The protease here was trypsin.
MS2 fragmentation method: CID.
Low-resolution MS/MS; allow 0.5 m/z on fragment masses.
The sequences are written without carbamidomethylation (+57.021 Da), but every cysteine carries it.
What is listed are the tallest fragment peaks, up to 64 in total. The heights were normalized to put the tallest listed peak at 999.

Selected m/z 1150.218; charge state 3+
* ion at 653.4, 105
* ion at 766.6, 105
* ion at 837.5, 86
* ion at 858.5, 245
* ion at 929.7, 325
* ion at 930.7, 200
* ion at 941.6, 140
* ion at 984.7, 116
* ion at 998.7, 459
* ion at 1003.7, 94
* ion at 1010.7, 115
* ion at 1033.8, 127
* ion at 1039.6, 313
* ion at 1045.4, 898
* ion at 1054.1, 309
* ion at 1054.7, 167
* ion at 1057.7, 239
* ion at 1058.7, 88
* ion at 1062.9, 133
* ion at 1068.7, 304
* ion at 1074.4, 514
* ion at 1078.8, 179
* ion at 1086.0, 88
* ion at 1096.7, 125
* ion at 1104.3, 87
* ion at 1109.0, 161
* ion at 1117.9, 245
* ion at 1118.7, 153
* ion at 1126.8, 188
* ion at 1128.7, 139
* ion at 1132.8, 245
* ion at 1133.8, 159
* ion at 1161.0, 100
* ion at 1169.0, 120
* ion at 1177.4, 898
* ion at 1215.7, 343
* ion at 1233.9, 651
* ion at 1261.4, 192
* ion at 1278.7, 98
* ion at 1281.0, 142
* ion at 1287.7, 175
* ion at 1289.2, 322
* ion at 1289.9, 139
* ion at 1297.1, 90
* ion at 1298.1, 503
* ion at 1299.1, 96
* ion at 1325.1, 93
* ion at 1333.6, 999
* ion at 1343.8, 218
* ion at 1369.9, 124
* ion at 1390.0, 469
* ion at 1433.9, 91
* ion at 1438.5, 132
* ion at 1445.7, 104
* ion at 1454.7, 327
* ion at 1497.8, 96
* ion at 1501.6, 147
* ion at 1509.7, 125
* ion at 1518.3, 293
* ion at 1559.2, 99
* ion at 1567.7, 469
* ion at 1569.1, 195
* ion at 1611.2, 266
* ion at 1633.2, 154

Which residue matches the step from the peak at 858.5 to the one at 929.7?
It works out to 71.2, which fits alanine (A) (residue mass 71.0).

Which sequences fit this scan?
- EVSPEELAQLTQQGGNHSAEQSAQAFQQAAQR(+10) [almost certain]

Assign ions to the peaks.
b6-H2O at 653.4 | b8-H2O at 837.5 | y7 at 858.5 | y8 at 929.7 | y8 13C at 930.7 | y17 2+ at 941.6 | y19 2+ at 998.7 | y9-H2O or y29-H2O 3+ at 1039.6 | y29 3+ at 1045.4 | y9 at 1057.7 | y9 13C at 1058.7 | y20 2+ at 1062.9 | y30 3+ at 1074.4 | b10 at 1096.7 | b21 2+ or y21-H2O 2+ at 1117.9 | y21 2+ at 1126.8 | y10 at 1128.7 | y22 2+ at 1177.4 | y11 at 1215.7 | y23 2+ at 1233.9 | y24 2+ at 1298.1 | y25 2+ at 1333.6 | y12 at 1343.8 | b26 2+ at 1369.9 | y26 2+ at 1390.0 | b27 2+ at 1433.9 | b28 2+ at 1497.8 | y29 2+ at 1567.7 | b30 2+ at 1569.1 | b31 2+ at 1633.2

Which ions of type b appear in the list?
b10, b26, b27, b28, b30 and b31.